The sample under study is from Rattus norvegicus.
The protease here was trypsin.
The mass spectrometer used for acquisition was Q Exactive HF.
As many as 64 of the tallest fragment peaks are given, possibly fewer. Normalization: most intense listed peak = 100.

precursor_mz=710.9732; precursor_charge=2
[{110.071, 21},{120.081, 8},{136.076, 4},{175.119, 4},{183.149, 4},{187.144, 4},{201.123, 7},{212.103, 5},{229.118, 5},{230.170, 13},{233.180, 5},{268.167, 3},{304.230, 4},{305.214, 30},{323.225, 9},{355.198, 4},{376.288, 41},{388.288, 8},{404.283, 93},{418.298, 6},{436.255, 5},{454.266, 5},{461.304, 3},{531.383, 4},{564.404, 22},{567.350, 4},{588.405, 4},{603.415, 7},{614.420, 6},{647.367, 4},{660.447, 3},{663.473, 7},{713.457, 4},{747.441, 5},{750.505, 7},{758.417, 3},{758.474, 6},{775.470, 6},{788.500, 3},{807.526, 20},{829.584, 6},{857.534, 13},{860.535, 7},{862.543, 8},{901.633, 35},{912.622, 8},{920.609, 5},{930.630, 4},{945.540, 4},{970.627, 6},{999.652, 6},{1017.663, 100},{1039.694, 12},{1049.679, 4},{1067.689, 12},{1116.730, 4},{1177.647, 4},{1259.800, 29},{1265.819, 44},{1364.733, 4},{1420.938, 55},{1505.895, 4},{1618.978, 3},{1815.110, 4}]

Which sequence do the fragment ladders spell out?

The precursor ion (m/z 710.9732, charge 2+) has a neutral mass of 1419.932 Da.

y series, read from the C-terminus, starting from water plus a proton (19.018):
y2 564.404: +545.386 = possibly K(+304.21) + L/I
y3 663.473: +99.069 = V
y4 750.505: +87.032 = S
y5 807.526: +57.021 = G
y6 920.609: +113.083 = L/I
y7 1017.663: +97.054 = P
From: last y ion; to: whole peptide (MH+); difference: 403.28 = V with the terminal +304.21

b series read N-terminus first; origin at a proton (1.007):
b1 404.283: +403.276 = V with the terminal +304.21
b3 614.420: +210.137 = possibly L/I + P
b5 758.474: +144.054 = possibly G + S
b6 857.534: +99.060 = V
b7 970.627: +113.093 = L/I
Going from the last b ion to the whole peptide (MH+ minus water): 432.30 = K(+304.21)

Peptide matched to the spectrum: (+304.21)-VPLGSVIK(+304.21), computed mass 1419.931 Da. Telling L from I takes more than these masses.

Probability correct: 0.99
Peak identities: [(268.167, "internal PLG"), (305.214, "tag ion"), (355.198, "internal PLGS"), (376.288, "a1"), (404.283, "b1"), (454.266, "internal PLGSV"), (564.404, "y2"), (567.350, "internal PLGSVI"), (614.420, "b3"), (663.473, "y3"), (750.505, "y4"), (758.474, "b5"), (807.526, "y5"), (857.534, "b6"), (920.609, "y6"), (970.627, "b7"), (999.652, "y7-18"), (1017.663, "y7"), (1420.938, "precursor")]